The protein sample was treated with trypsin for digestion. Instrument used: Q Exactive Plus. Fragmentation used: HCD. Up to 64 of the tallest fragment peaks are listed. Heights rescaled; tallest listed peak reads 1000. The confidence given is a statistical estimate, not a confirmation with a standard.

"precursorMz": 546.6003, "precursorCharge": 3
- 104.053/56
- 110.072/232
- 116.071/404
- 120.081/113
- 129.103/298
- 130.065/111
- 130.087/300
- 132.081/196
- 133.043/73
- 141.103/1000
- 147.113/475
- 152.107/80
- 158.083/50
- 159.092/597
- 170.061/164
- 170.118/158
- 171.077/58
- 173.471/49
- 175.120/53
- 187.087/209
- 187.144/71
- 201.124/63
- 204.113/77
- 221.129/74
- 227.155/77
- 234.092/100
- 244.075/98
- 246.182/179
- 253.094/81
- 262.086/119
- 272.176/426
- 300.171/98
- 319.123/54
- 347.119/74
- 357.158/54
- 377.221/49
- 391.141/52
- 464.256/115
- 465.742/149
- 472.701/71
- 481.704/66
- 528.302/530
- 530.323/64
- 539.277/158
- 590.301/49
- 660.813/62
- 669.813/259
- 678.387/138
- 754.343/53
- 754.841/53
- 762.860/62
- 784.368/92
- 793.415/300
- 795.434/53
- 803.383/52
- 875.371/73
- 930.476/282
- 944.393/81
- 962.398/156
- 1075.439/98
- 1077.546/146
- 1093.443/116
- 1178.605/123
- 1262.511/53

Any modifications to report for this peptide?
Yes, namely carbamidomethylation on C3 and hydroxyisobutyrylation on K8.

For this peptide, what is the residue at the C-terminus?
K (lysine).

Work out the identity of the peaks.
147.113 (y(1)), 246.182 (y(2)), 377.221 (y(3)), 464.256 (y(4)), 678.387 (y(5)), 793.415 (y(6)), 930.476 (y(7)), 465.742 (y(7)²⁺), 1077.546 (y(8)), 539.277 (y(8)²⁺), 1178.605 (y(9)), 669.813 (y(10)²⁺), 762.860 (y(11)²⁺), 300.171 (b(2)), 129.103 (y(1)-H2O), 130.087 (y(1)-NH3), 660.813 (y(10)-H2O²⁺), 754.343 (y(11)-NH3²⁺), 272.176 (a(2)), 234.092 (int(C[Carbamidomethyl]T-CO)), 244.075 (int(C[Carbamidomethyl]T-H2O)), 253.094 (int(HD)), 262.086 (int(C[Carbamidomethyl]T)), 319.123 (int(WC[Carbamidomethyl]-CO)), 347.119 (int(WC[Carbamidomethyl])), 104.053 (imm. M), 110.072 (imm. H), 120.081 (imm. F), 133.043 (imm. C(cam)), 159.092 (imm. W), 754.841 (y(11)-NH3²⁺ iso1)

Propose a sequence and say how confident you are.
LWC[Carbamidomethyl]TFHDK[hydroxyisobutyryl]SMVK, probable

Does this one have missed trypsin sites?
Zero missed sites.

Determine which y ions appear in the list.
y1, y2, y3, y4, y5, y6, y7, y8, y9, y10 and y11.

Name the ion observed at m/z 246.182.
m/z 246.182: y(2), the last 2 residues (VK), charge 1+.

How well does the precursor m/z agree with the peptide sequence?
The calculated m/z is 546.5987, so the error is +3.0 ppm.